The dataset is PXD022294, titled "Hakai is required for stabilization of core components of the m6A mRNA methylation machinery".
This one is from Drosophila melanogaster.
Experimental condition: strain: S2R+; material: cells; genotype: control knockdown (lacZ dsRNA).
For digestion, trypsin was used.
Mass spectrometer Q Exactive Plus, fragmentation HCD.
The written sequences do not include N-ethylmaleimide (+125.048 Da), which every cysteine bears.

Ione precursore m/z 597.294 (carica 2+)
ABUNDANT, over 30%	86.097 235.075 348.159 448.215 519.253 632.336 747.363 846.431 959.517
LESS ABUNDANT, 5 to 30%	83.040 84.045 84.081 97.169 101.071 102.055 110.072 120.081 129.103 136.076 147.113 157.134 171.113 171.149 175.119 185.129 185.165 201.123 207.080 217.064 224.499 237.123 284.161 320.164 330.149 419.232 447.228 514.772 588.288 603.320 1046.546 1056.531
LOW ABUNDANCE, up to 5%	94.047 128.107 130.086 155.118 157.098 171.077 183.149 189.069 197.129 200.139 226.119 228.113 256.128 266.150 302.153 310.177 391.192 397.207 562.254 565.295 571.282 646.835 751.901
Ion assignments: {"y1": 175.119, "y3": 391.192, "y4": 448.215, "y5": 519.253, "y6": 632.336, "y7": 747.363, "y8": 846.431, "y9": 959.517, "y10": 1046.546, "b2": 235.075, "b3": 348.159, "b4": 447.228, "b5": 562.254, "y10-H2O++": 514.772, "b2-CH4SO": 171.077, "b2-H2O": 217.064, "b3-CH4SO": 284.161, "b3-H2O": 330.149, "a2": 207.080, "a3": 320.164, "a4": 419.232, "precursor-CH4SO++": 565.295, "precursor-H2O++": 588.288, "int. LA-CO": 157.134, "int. LA": 185.129, "int. SL": 201.123, "immonium E-H2O": 84.045, "immonium L/I": 86.097, "immonium E": 102.055}
Rank 1: M[Oxidation]SLVDLAGSER (0.99)
Mods: oxidation on M1; Molecular formula: C48H84N14O19S; Calculated mass: 1192.5758 Da; Matched intensity: 75%